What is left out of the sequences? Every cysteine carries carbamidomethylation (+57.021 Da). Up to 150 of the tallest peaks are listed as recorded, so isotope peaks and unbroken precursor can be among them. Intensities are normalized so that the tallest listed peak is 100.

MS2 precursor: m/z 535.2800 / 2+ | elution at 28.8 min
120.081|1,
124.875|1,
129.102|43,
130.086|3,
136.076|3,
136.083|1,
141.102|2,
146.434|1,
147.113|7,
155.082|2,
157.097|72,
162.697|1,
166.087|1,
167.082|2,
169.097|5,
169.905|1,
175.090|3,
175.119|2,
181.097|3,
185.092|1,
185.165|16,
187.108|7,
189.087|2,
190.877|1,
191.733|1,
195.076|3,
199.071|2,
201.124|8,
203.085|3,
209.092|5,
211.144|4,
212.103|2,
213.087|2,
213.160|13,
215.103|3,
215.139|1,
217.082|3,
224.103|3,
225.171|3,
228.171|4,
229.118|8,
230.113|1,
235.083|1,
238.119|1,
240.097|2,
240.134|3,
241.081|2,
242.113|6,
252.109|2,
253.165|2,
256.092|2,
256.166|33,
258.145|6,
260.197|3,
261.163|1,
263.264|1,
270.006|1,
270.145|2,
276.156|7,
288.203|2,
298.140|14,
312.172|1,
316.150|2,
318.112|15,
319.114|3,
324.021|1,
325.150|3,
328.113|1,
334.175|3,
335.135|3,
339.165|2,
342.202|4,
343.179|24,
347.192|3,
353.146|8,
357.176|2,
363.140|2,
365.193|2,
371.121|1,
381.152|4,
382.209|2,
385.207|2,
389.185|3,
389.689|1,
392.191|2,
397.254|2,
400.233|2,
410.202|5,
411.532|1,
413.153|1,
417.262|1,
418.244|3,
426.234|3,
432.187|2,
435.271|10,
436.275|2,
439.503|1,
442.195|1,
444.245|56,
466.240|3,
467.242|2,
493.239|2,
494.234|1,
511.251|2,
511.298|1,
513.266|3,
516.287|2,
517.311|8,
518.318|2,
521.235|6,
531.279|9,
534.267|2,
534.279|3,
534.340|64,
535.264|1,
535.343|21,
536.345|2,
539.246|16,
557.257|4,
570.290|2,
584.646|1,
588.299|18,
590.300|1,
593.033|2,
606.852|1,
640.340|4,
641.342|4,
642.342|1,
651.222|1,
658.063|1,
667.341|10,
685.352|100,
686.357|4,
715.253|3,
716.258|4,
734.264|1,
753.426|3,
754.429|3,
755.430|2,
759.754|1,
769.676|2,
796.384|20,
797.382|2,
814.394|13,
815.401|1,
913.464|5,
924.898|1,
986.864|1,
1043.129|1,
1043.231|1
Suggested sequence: [Carbamyl]-LVEPGSPAEK - secure, 99%
Mods: carbamylation on the N-terminus
Precursor mass error: +0.3 ppm
Cleavages seen: 9 of 9
Source protein: Na(+)/H(+) exchange regulatory cofactor NHE-RF1 (NHERF1, O14745)
Organism: Homo sapiens
Fragment assignments:
mz,ion
685.35,y(7)
157.10,b(1)
444.25,y(4)
129.10,a(1)
256.17,b(2)
343.18,y(7)++
796.38,y(8)-H2O
588.30,y(6)
539.25,PGSPAE internal
298.14,PAE internal
814.39,y(8)
667.34,y(7)-H2O
531.28,y(5)
201.12,VE-CO internal
229.12,VE internal
276.16,y(2)
147.11,y(1)
242.11,PGS internal
258.15,y(2)-H2O
169.10,PA internal
913.46,y(9)
410.20,PGSPA internal
686.36,y(7) M+1
228.17,a(2)
224.10,PGS-H2O internal
426.23,y(4)-H2O
347.19,y(3)
513.27,y(5)-H2O
130.09,y(1)-NH3
334.18,y(7)-H2O++
155.08,PG internal
339.17,PGSP internal
797.38,y(8)-H2O M+1
570.29,y(6)-H2O
167.08,SP-H2O internal
141.10,PA-CO internal
385.21,b(3)
185.09,SP internal
815.40,y(8) M+1

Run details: Taxonomy: Homo sapiens. Conditions of this sample: clinical group: histologically normal; time: adult; material: monocytes; extract: basic reversed-phase peptide fractionation; method: basic reversed-phase fractionation, LTQ Orbitrap Elite; fraction: 15. Peptides were generated by digestion with trypsin. Ion dissociation was performed by HCD.